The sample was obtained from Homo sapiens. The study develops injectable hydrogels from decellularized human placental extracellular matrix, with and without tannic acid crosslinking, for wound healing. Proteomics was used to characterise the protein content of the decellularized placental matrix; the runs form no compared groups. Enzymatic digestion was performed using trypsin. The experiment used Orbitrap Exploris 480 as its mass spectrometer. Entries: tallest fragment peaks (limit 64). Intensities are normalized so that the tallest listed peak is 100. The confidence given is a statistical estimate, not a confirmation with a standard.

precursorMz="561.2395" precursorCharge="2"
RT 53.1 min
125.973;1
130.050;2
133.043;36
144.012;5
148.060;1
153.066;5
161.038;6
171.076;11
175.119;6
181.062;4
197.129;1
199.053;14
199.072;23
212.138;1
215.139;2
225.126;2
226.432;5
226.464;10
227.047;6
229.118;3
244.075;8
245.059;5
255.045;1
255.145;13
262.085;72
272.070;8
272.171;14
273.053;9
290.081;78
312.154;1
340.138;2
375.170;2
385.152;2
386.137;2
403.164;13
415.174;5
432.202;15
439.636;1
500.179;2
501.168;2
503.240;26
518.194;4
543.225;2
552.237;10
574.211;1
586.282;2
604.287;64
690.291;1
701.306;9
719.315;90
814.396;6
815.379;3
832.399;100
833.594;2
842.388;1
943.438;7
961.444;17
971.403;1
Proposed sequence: C[+57.0215]ELDTAC[+57.0215]PR (prob. 0.99)
Mods: carbamidomethylation on C1 and carbamidomethylation on C7
Calculated mass: 1120.4641 Da
Precursor mass error: +0.3 ppm
Intensity explained: 81%
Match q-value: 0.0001
Source protein: Fibrillin-2 (FBN2, P35556)
Observed mass: 1120.464 Da
Labelled peaks: 133.04 (a1) | 175.12 (y1) | 229.12 (int LD) | 255.15 (y2-17) | 262.09 (a2) | 272.07 (b2-18) | 272.17 (y2) | 290.08 (b2) | 375.17 (a3) | 385.15 (b3-18) | 403.16 (b3) | 415.17 (y3-17) | 432.20 (y3) | 500.18 (b4-18) | 503.24 (y4) | 518.19 (b4) | 552.24 (precursor-18^2) | 586.28 (y5-18) | 604.29 (y5) | 701.31 (y6-18) | 719.32 (y6) | 815.38 (y7-17) | 832.40 (y7) | 943.44 (y8-18) | 961.44 (y8)